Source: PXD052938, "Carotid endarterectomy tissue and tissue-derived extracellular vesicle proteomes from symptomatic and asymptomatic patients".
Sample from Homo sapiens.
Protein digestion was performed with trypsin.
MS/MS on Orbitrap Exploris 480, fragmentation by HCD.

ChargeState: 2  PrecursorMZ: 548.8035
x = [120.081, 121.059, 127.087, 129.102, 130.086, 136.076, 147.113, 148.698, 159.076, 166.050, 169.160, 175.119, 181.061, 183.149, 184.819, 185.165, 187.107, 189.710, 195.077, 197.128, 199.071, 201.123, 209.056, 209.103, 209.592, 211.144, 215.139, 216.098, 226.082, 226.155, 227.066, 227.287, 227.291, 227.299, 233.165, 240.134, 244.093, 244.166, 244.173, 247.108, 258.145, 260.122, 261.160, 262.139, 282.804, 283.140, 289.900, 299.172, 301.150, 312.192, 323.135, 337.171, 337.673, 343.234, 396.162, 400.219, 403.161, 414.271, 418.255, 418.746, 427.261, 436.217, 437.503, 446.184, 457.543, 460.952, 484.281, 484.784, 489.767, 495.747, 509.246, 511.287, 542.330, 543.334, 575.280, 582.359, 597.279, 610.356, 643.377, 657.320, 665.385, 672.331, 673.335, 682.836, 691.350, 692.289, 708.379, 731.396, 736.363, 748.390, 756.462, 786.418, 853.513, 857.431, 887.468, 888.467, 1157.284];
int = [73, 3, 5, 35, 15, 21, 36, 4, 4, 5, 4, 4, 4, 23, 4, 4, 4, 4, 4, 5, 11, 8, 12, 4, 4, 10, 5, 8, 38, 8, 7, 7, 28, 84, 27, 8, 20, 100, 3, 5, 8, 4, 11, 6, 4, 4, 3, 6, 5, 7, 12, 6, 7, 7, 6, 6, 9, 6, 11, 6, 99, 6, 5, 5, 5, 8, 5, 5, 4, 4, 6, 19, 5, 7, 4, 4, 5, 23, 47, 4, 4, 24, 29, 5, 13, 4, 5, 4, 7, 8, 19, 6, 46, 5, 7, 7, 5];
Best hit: ENPLTQAVPK
Match confidence: 99%
PTMs: none
Monoisotopic mass: 1095.5924 Da
Mass error: +0.0 ppm
Intensity explained: 49%
Bond coverage: 9 of 9
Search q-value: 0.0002
From protein: Complement component C7 (C7, P10643)
Precursor neutral mass: 1095.592 Da
Order not fixed by the main ion series: none
What each peak is:
129.102  y1-H2O
130.086  y1-NH3
147.113  y1
216.098  a2
226.082  b2-H2O
226.155  y2-H2O
227.066  b2-NH3
244.093  b2
244.166  y2
283.140  TQA-H2O internal
299.172  QAV internal
301.150  TQA internal
312.192  PLT internal
323.135  b3-H2O
343.234  y3
400.219  TQAV internal
414.271  y4
418.255  y8-H2O²⁺
418.746  y8-NH3²⁺
427.261  y8²⁺
436.217  b4-H2O
484.281  y9²⁺
484.784  y9²⁺ iso1
511.287  PLTQA internal
542.330  y5
610.356  PLTQAV internal
643.377  y6
736.363  b7-H2O
756.462  y7
853.513  y8